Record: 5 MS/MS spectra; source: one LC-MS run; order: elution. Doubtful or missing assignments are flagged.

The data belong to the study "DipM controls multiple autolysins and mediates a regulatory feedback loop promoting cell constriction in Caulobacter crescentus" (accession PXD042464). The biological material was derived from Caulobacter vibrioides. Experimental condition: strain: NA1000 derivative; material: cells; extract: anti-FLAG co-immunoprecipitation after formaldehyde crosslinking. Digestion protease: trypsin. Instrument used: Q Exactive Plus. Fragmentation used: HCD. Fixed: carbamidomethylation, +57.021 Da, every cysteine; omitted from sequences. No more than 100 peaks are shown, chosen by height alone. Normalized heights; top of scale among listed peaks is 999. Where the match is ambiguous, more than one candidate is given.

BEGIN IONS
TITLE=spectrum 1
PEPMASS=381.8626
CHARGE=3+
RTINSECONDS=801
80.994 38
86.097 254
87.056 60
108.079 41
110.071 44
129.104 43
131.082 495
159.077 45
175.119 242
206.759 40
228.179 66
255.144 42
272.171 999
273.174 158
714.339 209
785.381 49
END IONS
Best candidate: SAIRDDVDPR
Reliability: fairly confident, 90%
Order not fixed by the main ion series: S1-A2, I3-D8
Matched peaks:
- 272.171: y2
- 131.082: a2
- 86.097: imm. L/I
- 175.119: y1
- 273.174: y2 isotope
- 159.077: b2
- 255.144: y2-NH3

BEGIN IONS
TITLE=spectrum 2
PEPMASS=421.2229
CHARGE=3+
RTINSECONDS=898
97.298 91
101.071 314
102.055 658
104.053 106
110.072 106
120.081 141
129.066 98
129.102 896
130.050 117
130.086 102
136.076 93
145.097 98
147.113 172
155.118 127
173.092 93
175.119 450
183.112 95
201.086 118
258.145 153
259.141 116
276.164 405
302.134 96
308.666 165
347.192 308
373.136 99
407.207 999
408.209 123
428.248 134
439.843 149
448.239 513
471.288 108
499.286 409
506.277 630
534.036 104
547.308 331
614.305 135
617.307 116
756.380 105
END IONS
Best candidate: KVEAAEQVMTR
Reliability: confident, 99%
Order not fixed by the main ion series: K1-A4, E6-Q7
Matched peaks:
- 407.207: y3
- 102.055: imm. E
- 506.277: y4
- 175.119: y1
- 499.286: b5
- 276.164: y2
- 101.071: imm. Q
- 308.666: y5-H2O^2+
- 428.248: b4
- 408.209: y3 isotope
- 201.086: int. EA
- 617.307: y5-NH3
- 259.141: y2-NH3
- 471.288: a5
- 104.053: imm. M
- 756.380: b7
- 173.092: int. EA-CO

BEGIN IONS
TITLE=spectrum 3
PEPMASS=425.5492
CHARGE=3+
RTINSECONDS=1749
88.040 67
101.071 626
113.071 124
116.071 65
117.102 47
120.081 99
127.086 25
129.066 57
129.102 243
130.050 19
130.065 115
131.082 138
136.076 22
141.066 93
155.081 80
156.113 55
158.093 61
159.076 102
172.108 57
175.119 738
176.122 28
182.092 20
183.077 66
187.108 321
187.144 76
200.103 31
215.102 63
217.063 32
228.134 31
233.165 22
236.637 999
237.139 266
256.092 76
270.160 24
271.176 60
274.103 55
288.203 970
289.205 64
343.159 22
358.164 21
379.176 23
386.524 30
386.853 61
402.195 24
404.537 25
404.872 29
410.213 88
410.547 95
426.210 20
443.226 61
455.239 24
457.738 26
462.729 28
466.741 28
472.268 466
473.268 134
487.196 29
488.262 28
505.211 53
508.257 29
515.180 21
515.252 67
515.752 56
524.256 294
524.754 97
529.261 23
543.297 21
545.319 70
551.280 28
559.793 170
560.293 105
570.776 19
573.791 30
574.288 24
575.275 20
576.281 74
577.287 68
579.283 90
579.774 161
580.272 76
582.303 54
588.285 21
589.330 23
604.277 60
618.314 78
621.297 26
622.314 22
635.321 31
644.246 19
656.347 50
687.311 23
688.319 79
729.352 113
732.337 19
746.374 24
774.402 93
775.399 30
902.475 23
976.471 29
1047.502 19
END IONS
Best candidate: VGADHM(+15.99)GRFIR
Reliability: tentative, 55%
Matched peaks:
- 288.203: y2
- 175.119: y1
- 524.256: y8^2+
- 129.102: a2
- 579.774: y10-NH3^2+
- 120.081: imm. F
- 524.754: y8^2+ isotope
- 579.283: y10-H2O^2+
- 580.272: y10-NH3^2+ isotope
- 88.040: imm. D
- 515.252: y8-H2O^2+
- 289.205: y2 isotope
- 158.093: y1-NH3
- 271.176: y2-NH3
- 515.752: y8-H2O^2+ isotope
- 228.134: b3
- 466.741: y7^2+
- 176.122: y1 isotope
- 343.159: b4
- 588.285: y10^2+
- 1047.502: y8

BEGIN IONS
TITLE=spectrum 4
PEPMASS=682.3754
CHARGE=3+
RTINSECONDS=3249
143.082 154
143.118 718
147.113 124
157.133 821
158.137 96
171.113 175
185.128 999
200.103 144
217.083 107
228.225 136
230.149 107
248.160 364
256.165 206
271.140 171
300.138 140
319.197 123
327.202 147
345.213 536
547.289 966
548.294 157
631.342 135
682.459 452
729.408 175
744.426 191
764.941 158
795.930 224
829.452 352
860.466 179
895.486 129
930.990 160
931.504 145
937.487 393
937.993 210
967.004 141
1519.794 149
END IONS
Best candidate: IAAAQAAGLFKDEIVPMATK
Reliability: fairly confident, 90%
Order not fixed by the main ion series: I1-A2, A6-V15, P16-M17
Matched peaks:
- 185.128: b2
- 547.289: y5
- 157.133: a2
- 143.118: int. GL-CO
- 248.160: y2
- 795.930: y15^2+
- 256.165: b3
- 171.113: int. GL
- 271.140: int. AAQ
- 930.990: y18^2+
- 548.294: y5 isotope
- 143.082: int. AA
- 327.202: b4
- 200.103: int. AQ
- 300.138: int. PMA
- 895.486: y17^2+
- 147.113: y1
- 319.197: y3
- 230.149: y2-H2O
- 158.137: a2 isotope

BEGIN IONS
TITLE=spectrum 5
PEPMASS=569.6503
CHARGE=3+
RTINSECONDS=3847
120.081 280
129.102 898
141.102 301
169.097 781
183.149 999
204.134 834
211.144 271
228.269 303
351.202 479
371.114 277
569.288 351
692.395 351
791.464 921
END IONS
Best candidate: APIYEDKVVDLIFGK
Reliability: fairly confident, 90%
Order not fixed by the main ion series: A1-P2, I3-V8, D10-I12, G14-K15
Matched peaks:
- 183.149: int. PI-CO
- 791.464: y7
- 129.102: y1-H2O
- 204.134: y2
- 169.097: b2
- 351.202: y3
- 692.395: y6
- 141.102: a2
- 120.081: imm. F
- 211.144: int. PI